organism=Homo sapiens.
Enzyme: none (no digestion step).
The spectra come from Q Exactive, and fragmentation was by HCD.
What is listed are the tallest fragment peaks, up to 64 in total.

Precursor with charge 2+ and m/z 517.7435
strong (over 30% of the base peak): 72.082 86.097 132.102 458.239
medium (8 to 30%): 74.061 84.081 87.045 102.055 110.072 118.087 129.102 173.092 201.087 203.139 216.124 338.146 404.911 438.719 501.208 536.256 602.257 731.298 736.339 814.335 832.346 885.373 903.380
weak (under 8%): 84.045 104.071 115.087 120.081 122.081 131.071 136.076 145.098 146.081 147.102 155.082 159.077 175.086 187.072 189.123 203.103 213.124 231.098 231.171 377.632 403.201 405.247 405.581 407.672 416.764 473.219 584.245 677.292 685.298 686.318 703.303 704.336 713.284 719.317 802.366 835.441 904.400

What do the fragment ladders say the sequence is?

From precursor m/z 517.7435 and charge 2+, the neutral mass comes to 1033.472 Da.

From the N-terminus, the b series, with one proton (1.007) as its origin:
b2 201.087: +200.080 = perhaps A + E, or C + P (order unknown)
b3 338.146: +137.059 = H
b4 501.208: +163.062 = Y
b5 602.257: +101.049 = T
b6 731.298: +129.041 = E
b7 832.346: +101.048 = T
b8 903.380: +71.034 = A
Remainder from the last b ion to MH+ minus water: 113.09 = L/I

Putting the steps together: [gap 200.080]HYTETAL. This is not a full sequence. L is written for L/I.

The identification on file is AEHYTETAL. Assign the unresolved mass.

- AE: calculated 200.080, observed 200.080
The whole peptide comes to 1033.472 Da, against 1033.472 measured.

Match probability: 0.99
Ion assignments:
* 74.061 = immonium T
* 84.045 = immonium E-H2O
* 86.097 = immonium L/I
* 102.055 = immonium E
* 110.072 = immonium H
* 132.102 = y1
* 136.076 = immonium Y
* 173.092 = a2
* 201.087 = b2
* 203.103 = internal TE-CO
* 203.139 = y2
* 231.098 = internal TE
* 338.146 = b3
* 407.672 = b7-H2O²⁺
* 473.219 = y8-H2O²⁺
* 501.208 = b4
* 584.245 = b5-H2O
* 602.257 = b5
* 703.303 = a6
* 713.284 = b6-H2O
* 731.298 = b6
* 814.335 = b7-H2O
* 832.346 = b7
* 885.373 = b8-H2O
* 903.380 = b8